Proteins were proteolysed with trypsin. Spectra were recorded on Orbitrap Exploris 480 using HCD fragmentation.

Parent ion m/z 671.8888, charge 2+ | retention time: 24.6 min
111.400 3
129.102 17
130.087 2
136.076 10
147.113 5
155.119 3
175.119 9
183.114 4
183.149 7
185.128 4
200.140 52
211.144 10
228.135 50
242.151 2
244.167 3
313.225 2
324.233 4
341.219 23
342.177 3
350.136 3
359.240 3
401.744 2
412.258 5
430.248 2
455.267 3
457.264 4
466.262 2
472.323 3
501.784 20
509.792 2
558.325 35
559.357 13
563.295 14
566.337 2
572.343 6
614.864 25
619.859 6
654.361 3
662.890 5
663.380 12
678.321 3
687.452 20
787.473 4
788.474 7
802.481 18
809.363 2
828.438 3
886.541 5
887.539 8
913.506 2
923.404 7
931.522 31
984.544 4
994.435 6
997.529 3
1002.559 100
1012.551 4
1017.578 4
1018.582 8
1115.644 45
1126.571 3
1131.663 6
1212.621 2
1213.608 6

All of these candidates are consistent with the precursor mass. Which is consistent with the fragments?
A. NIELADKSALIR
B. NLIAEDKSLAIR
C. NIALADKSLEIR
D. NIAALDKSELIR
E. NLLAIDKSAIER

B (NLIAEDKSLAIR).

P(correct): 0.99
Peak labels: y1 175.119; internal IA 185.128; a2 200.140; b2 228.135; a3 313.225; b3 341.219; y3 359.240; y7 2+ 401.744; b4 412.258; y8-H2O 2+ 457.264; y8 2+ 466.262; y4 472.323; y9 2+ 501.784; y10 2+ 558.325; y5 559.357; y11 2+ 614.864; p-H2O 2+ 662.890; p-NH3 2+ 663.380; y6 687.452; y7 802.481; y8-H2O 913.506; y8 931.522; b9 984.544; y9 1002.559; y10 1115.644
Probable second peptide in the scan: LPLMVSKPLTNK, charge 2, m/z 670.90; its peaks: y1 147.113; b2 211.144; b4 455.267; y5 572.343; y7 787.473; y8 886.541; y9 1017.578